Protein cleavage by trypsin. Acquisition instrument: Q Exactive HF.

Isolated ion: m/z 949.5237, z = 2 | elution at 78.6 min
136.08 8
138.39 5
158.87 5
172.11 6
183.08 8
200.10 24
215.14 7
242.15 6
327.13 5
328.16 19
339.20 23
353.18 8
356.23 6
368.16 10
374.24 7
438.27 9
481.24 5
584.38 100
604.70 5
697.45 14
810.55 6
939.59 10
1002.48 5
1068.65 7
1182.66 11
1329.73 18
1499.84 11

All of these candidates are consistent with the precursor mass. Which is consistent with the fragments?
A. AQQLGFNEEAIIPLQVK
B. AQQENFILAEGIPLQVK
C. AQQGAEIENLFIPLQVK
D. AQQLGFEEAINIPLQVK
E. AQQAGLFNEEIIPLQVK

E

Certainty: almost certain, 99%
Fragment matches: 172.11 = a_2, 183.08 = b_2-NH3, 200.10 = b_2, 242.15 = int. LQ, 328.16 = b_3, 339.20 = int. PLQ, 356.23 = y_3-H2O, 374.24 = y_3, 438.27 = int. PLQV, 584.38 = y_5, 697.45 = y_6, 810.55 = y_7, 939.59 = y_8, 1068.65 = y_9, 1182.66 = y_10, 1329.73 = y_11, 1499.84 = y_13